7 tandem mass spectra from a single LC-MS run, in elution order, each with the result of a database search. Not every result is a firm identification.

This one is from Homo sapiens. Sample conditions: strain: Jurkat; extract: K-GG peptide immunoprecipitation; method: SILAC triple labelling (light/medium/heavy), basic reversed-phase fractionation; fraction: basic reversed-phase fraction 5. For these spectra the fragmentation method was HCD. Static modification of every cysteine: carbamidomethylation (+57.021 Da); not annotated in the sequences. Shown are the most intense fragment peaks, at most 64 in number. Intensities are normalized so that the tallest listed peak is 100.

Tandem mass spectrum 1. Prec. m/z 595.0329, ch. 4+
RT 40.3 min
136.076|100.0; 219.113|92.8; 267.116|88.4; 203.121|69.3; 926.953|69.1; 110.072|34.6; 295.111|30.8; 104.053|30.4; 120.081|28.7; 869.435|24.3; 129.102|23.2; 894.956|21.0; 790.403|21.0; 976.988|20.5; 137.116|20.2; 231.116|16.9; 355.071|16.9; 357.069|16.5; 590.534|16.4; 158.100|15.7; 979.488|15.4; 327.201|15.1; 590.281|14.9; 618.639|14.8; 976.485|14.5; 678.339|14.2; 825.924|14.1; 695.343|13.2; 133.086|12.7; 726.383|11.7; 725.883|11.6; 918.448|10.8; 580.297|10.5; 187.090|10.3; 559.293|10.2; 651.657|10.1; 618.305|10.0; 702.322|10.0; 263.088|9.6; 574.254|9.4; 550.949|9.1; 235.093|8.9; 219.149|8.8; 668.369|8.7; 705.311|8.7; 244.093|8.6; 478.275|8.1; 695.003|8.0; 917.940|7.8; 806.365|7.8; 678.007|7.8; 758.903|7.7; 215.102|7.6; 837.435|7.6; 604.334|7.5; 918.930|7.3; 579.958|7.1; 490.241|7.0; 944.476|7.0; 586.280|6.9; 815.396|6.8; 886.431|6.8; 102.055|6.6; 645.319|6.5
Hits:
  YMMVDSAEDQ(deam)KIHRPMAPKE (90%)
Interpreted peaks: 102.055 [Imm-E]; 104.053 [Imm-M]; 110.072 [Imm-H]; 136.076 [Imm-Y]; 203.121 [MV-CO internal]; 215.102 [VD internal]; 231.116 [MV internal]; 235.093 [MM-CO internal]; 263.088 [MM internal]; 267.116 [a2]; 295.111 [b2]; 550.949 [y14^3+]; 579.958 [y15^3+]; 580.297 [y15^3+ 13C]; 590.534 [prec-H2O^4+]; 618.305 [y16^3+]; 618.639 [y16^3+ 13C]; 668.369 [y11^2+]; 695.003 [y18^3+]; 695.343 [y18^3+ 13C]; 725.883 [y12^2+]; 726.383 [y12^2+ 13C]; 790.403 [y13^2+]; 825.924 [y14^2+]; 869.435 [y15^2+]; 917.940 [y16-H2O^2+]; 918.448 [y16-NH3^2+]; 926.953 [y16^2+]; 976.485 [y17^2+]; 976.988 [y17^2+ 13C]

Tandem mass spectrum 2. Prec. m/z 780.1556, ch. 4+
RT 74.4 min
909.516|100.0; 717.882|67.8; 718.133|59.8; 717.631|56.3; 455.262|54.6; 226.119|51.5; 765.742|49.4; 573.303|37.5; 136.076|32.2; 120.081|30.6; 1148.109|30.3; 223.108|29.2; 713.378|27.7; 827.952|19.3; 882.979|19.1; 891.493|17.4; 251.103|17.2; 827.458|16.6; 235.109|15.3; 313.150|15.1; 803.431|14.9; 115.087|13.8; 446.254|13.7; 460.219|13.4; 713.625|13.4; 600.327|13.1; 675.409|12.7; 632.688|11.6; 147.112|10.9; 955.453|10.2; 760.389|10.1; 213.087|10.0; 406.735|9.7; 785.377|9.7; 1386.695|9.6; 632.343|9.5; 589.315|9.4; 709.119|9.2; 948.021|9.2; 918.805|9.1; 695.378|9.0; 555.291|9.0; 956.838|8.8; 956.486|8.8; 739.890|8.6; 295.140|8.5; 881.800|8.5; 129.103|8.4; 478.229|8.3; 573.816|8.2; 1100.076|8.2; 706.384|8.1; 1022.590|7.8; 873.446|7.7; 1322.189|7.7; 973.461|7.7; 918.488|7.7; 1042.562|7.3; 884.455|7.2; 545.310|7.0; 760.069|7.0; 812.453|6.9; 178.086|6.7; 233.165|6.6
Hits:
  YSPQSFLPDSTIQKQNFIPHTSLQVKN (60%)
Interpreted peaks: 120.081 [Imm-F]; 136.076 [Imm-Y]; 223.108 [a2]; 251.103 [b2]; 295.140 [SPQ-H2O internal]; 313.150 [SPQ internal]; 460.219 [PQSF internal]; 573.303 [PQSFL internal]; 632.343 [y16^3+]; 717.631 [y25^4+]; 717.882 [y25^4+ 13C]; 718.133 [y25^4+ 13C2]; 765.742 [y20^3+]; 803.431 [y21^3+]; 827.458 [y14^2+]; 882.979 [y15-NH3^2+]; 891.493 [y15^2+]; 948.021 [y16^2+]; 1148.109 [y20^2+]

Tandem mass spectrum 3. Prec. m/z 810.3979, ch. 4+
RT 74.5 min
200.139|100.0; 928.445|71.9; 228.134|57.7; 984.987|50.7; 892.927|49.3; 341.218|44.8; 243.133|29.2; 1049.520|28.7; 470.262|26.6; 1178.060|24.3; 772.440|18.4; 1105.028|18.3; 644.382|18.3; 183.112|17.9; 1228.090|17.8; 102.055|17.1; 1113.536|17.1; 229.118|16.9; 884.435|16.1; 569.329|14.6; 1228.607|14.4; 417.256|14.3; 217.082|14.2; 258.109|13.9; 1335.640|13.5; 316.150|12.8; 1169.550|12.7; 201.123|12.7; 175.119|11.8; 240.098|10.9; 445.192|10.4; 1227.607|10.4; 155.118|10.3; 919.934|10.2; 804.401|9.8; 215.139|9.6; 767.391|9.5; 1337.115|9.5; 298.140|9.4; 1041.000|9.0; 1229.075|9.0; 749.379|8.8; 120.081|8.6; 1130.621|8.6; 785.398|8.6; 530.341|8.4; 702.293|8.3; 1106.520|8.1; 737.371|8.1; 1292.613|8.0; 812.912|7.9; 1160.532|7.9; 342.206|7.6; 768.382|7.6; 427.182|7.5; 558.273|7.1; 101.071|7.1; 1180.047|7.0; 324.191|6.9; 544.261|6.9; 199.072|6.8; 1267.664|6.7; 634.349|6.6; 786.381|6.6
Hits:
  NLLEVSEVEQELACQNDHSSALQN(deam)IKRL (40%)
  NLLEVSEVEQELACQNDHSSALQ(deam)NIKRL (35%)
  NLLEVSEVEQELACQN(deam)DHSSALQNIKRL (10%)
Too few site-determining ions to place the modification firmly.
Interpreted peaks under the best match: 101.071 [Imm-Q]; 102.055 [Imm-E]; 199.072 [SE-H2O internal]; 200.139 [a2]; 201.123 [EV-CO internal]; 215.139 [LE-CO internal]; 217.082 [SE internal]; 228.134 [b2]; 229.118 [EV internal]; 240.098 [EQ-H2O internal]; 243.133 [LE internal]; 258.109 [EQ internal]; 298.140 [EVS-H2O internal]; 316.150 [EVS internal]; 324.191 [b3-NH3]; 341.218 [b3]; 445.192 [EVSE internal]; 470.262 [b4]; 569.329 [b5]; 634.349 [y11^2+]; 767.391 [b7-H2O]; 768.382 [b7-NH3]; 785.398 [b7]; 804.401 [y14-NH3^2+]; 812.912 [y14^2+]; 884.435 [y15-NH3^2+]; 892.927 [y15^2+]; 919.934 [y16-NH3^2+]; 928.445 [y16^2+]; 984.987 [y17^2+]; 1041.000 [y18-NH3^2+]; 1049.520 [y18^2+]; 1105.028 [y19-NH3^2+]; 1113.536 [y19^2+]; 1169.550 [y20-NH3^2+]; 1178.060 [y20^2+]; 1227.607 [y21^2+]; 1335.640 [y23^2+]

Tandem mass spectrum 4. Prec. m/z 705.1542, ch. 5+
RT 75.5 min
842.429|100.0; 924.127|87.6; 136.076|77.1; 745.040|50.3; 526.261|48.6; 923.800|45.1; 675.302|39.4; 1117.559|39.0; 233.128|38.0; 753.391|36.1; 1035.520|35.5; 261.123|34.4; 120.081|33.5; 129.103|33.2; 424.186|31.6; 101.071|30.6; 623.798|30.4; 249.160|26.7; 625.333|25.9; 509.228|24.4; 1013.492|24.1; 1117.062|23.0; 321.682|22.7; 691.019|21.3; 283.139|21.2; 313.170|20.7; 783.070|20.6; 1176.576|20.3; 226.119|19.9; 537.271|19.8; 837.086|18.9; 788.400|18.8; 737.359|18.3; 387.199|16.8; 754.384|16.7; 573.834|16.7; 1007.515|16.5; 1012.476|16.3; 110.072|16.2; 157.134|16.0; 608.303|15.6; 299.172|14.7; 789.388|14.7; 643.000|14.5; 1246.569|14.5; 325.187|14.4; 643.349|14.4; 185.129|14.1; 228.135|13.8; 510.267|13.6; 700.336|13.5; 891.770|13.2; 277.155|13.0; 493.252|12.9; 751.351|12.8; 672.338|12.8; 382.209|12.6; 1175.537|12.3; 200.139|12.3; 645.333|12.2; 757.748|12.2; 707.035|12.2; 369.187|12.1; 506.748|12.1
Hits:
  DKPANVQPYYLYGSKPLNIAYSHIYSSYRN (90%)
Interpreted peaks: 101.071 [Imm-Q]; 110.072 [Imm-H]; 136.076 [Imm-Y]; 226.119 [b2-H2O]; 261.123 [y4-H2O^2+]; 283.139 [PAN internal]; 299.172 [NIA internal]; 313.170 [b6^2+]; 325.187 [VQP internal]; 382.209 [PANV internal]; 424.186 [PYY internal]; 509.228 [b5-NH3]; 510.267 [PANVQ internal]; 526.261 [b5]; 537.271 [PYYL internal]; 608.303 [b6-NH3]; 625.333 [b6]; 645.333 [b11^2+]; 700.336 [PYYLY internal]; 737.359 [y12^2+]; 745.040 [y19^3+]; 753.391 [b7]; 837.086 [y21^3+]; 923.800 [y23^3+]; 924.127 [y23^3+ 13C]; 1013.492 [b9]; 1035.520 [y18^2+]; 1117.062 [y19^2+]; 1117.559 [y19^2+ 13C]; 1176.576 [b10]

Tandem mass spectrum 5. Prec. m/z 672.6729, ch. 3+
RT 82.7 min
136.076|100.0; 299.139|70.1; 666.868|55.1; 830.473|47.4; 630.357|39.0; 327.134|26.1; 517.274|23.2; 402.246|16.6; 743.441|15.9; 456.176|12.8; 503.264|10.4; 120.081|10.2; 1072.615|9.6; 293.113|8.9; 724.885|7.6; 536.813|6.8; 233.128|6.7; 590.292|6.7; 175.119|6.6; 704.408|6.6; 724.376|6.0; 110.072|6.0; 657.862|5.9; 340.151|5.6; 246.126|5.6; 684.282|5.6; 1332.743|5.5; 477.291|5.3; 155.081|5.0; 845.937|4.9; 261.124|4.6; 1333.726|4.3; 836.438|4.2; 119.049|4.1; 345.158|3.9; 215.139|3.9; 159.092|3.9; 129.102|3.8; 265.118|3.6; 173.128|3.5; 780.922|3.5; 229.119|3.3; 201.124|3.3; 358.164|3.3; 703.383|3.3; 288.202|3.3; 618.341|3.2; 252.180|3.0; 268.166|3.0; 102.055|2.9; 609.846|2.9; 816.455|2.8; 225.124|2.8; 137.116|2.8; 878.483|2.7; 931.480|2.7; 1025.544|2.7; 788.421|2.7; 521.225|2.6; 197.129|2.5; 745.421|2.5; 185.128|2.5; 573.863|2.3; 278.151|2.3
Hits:
  YYELDPYKSLLDNLRN (85%)
  YYELDPYKSLLNDLRN (5%)
Two adjacent residues could be the other way round.
Interpreted peaks under the best match: 102.055 [Imm-E]; 136.076 [Imm-Y]; 173.128 [SL-CO internal]; 201.124 [SL internal]; 229.119 [LD internal]; 233.128 [PY-CO internal]; 261.124 [PY internal]; 265.118 [YE-CO internal]; 293.113 [YE internal]; 299.139 [a2]; 327.134 [b2]; 340.151 [ELD-H2O internal]; 358.164 [ELD internal]; 402.246 [y3]; 456.176 [b3]; 521.225 [YELD internal]; 536.813 [y9^2+]; 618.341 [y10^2+]; 657.862 [y11-H2O^2+]; 666.868 [y11^2+]; 684.282 [b5]; 724.376 [y12^2+]; 780.922 [y13^2+]; 836.438 [y14-H2O^2+]; 1072.615 [y9]; 1332.743 [y11]

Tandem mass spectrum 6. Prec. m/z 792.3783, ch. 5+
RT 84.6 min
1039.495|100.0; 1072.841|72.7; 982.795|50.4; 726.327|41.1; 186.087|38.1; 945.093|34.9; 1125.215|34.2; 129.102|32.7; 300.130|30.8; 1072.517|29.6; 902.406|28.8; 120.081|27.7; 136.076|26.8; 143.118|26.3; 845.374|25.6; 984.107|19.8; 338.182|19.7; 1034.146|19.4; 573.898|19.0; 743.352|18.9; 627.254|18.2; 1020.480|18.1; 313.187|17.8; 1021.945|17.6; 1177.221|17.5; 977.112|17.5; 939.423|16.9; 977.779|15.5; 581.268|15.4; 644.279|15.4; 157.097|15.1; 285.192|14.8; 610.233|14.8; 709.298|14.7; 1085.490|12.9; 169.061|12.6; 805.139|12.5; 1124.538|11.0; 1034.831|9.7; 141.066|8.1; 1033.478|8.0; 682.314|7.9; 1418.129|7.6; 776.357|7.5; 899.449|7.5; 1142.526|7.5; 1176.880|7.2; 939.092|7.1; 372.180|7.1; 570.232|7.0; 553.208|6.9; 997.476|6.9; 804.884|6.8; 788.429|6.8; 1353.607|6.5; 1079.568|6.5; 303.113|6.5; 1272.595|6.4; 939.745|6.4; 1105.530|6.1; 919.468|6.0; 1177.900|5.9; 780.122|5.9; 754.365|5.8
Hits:
  ANNMGVGVVGIIECN(deam)FLKPTHNKQDFDYTNEYRL (25%)
  ANNMGVGVVGIIECNFLKPTHN(deam)KQDFDYTNEYRL (25%)
  ANNMGVGVVGIIECNFLKPTHNKQDFDYTN(deam)EYRL (20%)
  ANNMGVGVVGIIECNFLKPTHNKQ(deam)DFDYTNEYRL (15%)
Too few site-determining ions to place the modification firmly.
Interpreted peaks under the best match: 120.081 [Imm-F]; 129.102 [GV-CO internal]; 136.076 [Imm-Y]; 157.097 [GV internal]; 169.061 [b2-NH3]; 186.087 [b2]; 300.130 [b3]; 303.113 [NMG internal]; 313.187 [GVGV internal]; 570.232 [b6-NH3]; 627.254 [b7-NH3]; 644.279 [b7]; 726.327 [b8-NH3]; 743.352 [b8]; 899.449 [b10]; 945.093 [y22^3+]; 982.795 [y23^3+]; 1020.480 [y24^3+]; 1039.495 [y25^3+]; 1072.517 [y26^3+]; 1105.530 [y27^3+]; 1124.538 [y28^3+]; 1272.595 [y20^2+]

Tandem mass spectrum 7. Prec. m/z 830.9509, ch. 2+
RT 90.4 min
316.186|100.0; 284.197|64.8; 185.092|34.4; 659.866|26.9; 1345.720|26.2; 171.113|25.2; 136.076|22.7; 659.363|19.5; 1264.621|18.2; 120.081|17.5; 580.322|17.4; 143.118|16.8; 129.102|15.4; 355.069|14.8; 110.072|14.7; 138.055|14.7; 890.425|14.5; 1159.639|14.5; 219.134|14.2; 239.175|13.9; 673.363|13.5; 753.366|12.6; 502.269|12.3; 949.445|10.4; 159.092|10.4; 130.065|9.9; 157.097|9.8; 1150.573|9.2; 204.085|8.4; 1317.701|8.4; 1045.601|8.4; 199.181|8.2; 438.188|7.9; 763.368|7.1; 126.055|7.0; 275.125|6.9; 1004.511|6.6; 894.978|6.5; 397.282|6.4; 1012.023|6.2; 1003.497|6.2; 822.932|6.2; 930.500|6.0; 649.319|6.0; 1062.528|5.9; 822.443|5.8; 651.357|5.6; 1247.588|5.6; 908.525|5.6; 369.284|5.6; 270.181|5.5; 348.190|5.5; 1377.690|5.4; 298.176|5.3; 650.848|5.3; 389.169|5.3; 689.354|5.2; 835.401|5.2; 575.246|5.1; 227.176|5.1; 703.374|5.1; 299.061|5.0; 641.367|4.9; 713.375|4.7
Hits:
  GLLINFIHHNWPSL (99%)
Interpreted peaks: 110.072 [Imm-H]; 120.081 [Imm-F]; 143.118 [a2]; 157.097 [PS-CO internal]; 159.092 [Imm-W]; 171.113 [b2]; 185.092 [PS internal]; 199.181 [LL-CO internal]; 219.134 [y2]; 227.176 [LL internal]; 275.125 [HH internal]; 284.197 [b3]; 298.176 [y3-H2O]; 316.186 [y3]; 369.284 [a4]; 389.169 [HHN internal]; 397.282 [b4]; 438.188 [HNW internal]; 502.269 [y4]; 575.246 [HHNW internal]; 580.322 [b10^2+]; 641.367 [b6-NH3]; 673.363 [b11^2+]; 689.354 [y11^2+]; 713.375 [b12-NH3^2+]; 753.366 [y6]; 822.443 [prec-NH3^2+]; 890.425 [y7]; 908.525 [b8]; 1003.497 [y8]; 1045.601 [b9]; 1150.573 [y9]; 1159.639 [b10]; 1247.588 [y10-NH3]; 1264.621 [y10]; 1345.720 [b11]; 1377.690 [y11]